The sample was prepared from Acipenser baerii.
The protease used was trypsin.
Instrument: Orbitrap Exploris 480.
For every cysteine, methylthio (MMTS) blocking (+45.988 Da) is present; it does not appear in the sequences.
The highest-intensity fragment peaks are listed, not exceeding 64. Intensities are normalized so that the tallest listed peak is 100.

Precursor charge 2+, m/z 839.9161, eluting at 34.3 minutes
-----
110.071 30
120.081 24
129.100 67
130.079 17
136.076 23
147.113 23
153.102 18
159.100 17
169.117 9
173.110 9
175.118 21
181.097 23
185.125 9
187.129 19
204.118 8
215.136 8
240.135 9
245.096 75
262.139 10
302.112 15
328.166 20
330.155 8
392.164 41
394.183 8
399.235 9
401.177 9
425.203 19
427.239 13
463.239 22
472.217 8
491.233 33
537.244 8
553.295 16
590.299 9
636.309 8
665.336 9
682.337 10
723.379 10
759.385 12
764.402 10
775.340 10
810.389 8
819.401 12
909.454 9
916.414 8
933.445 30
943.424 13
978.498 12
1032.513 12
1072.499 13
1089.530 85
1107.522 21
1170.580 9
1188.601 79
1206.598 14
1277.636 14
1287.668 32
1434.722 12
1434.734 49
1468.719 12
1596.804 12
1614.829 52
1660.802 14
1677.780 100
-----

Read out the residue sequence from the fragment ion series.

Precursor neutral mass is 1677.818 Da (m/z 839.9161, charge state 2+).

y ions, from the C-terminus, starting at water plus a proton (19.018):
y1 147.113: +128.095 = K
y2 262.139: +115.026 = D
y3 425.203: +163.064 = Y
y4 553.295: +128.092 = K
y5 682.337: +129.042 = E
y6 819.401: +137.064 = H
y7 933.445: +114.044 = N
y8 1032.513: +99.068 = V
y9 1089.530: +57.017 = G
y10 1188.601: +99.071 = V
y11 1287.668: +99.067 = V
y12 1434.734: +147.066 = F
Intact peptide (MH+) less the final y ion: 244.09 = possibly M(+15.99) + P

b series from the N-terminal end, starting value H+ (1.007):
b2 245.096: +244.089 = possibly D + E, or M(+15.99) + P
b3 392.164: +147.068 = F
b4 491.233: +99.069 = V
b5 590.299: +99.066 = V

Partial sequence: <244.089>FVVGVNHEKYDK.

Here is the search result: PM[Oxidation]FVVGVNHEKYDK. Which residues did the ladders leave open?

244.089 = PM[Oxidation] (calculated 244.088)
Its calculated mass is 1677.818 Da, and the precursor gives 1677.818.

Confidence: 0.90
Other contenders: P[Oxidation]MFVVGVNHEKYDK [0.10]
What each peak is (best match):
* 110.07 = imm H
* 120.08 = imm F
* 129.10 = y1-H2O
* 136.08 = imm Y
* 147.11 = y1
* 181.10 = b2-CH4SO
* 245.10 = b2
* 262.14 = y2
* 328.17 = b3-CH4SO
* 392.16 = b3
* 394.18 = internal M[Oxidation]FV
* 425.20 = y3
* 463.24 = a4
* 491.23 = b4
* 553.30 = y4
* 590.30 = b5
* 682.34 = y5
* 819.40 = y6
* 916.41 = y7-NH3
* 933.45 = y7
* 1032.51 = y8
* 1072.50 = y9-NH3
* 1089.53 = y9
* 1170.58 = y10-H2O
* 1188.60 = y10
* 1287.67 = y11
* 1434.73 = y12
* 1468.72 = b13-CH4SO